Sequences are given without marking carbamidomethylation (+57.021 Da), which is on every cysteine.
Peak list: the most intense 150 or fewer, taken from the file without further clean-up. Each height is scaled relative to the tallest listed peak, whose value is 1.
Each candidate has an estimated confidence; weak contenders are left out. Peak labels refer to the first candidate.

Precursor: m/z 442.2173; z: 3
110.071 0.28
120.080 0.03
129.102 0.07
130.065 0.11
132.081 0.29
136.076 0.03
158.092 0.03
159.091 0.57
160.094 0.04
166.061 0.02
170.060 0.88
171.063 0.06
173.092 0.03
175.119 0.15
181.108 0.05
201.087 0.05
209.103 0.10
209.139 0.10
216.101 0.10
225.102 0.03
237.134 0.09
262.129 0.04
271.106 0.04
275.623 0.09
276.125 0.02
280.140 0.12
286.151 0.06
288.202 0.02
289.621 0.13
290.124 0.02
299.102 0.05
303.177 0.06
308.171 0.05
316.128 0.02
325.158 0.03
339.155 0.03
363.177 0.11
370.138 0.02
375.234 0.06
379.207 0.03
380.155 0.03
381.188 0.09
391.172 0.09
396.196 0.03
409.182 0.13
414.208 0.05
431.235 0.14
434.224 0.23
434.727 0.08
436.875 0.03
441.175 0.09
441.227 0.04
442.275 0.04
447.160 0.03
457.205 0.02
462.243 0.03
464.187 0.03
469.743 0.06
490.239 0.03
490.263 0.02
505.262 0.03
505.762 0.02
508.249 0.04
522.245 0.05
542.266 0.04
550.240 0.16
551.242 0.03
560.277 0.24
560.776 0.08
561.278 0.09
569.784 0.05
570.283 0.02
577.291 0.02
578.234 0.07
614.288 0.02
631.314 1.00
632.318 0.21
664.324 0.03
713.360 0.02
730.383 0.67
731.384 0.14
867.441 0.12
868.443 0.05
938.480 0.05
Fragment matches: 175.119 [y1 +R], 303.177 [y2 +Q], 431.235 [y3 +Q], 560.277 [y4 +E], 631.314 [y5 +A], 730.383 [y6 +V], 867.441 [y7 +H], 434.224 [y7++], 938.480 [y8 +A], 469.743 [y8++], 505.262 [y9++ +A], 569.784 [y10++ +E], 316.128 [b2 +WE], 158.092 [y1-NH3], 286.151 [y2-NH3], 414.208 [y3-NH3], 542.266 [y4-H2O], 614.288 [y5-NH3], 713.360 [y6-NH3], 173.092 [internal EA-CO], 181.108 [internal AH-CO], 201.087 [internal EA], 209.103 [internal AH], 209.139 [internal HV-CO], 237.134 [internal HV], 280.140 [internal AAH], 308.171 [internal AHV], 379.207 [internal AAHV], 409.182 [internal EAAH], 457.205 [internal AEQQ], 110.071 [immonium H], 159.091 [immonium W], 160.094 [immonium W isotope], 434.727 [y7++ isotope], 505.762 [y9++ isotope], 561.278 [y4 isotope], 570.283 [y10++ isotope], 632.318 [y5 isotope], 731.384 [y6 isotope], 868.443 [y7 isotope]
Likeliest peptide: WEAAHVAEQQR
ID confidence: 99%
Close rivals: -
Mods: none
Precursor error: -1.5 ppm
Intensity explained: 62%
Precursor neutral mass: 1323.630 Da

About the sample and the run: Source species: Homo sapiens. Recorded for this sample: clinical group: histologically normal; time: adult; material: platelets; extract: SDS-PAGE gel protein fractionation; method: gel fractionation, LTQ Orbitrap Elite; fraction: 13. Fragmentation mode: HCD.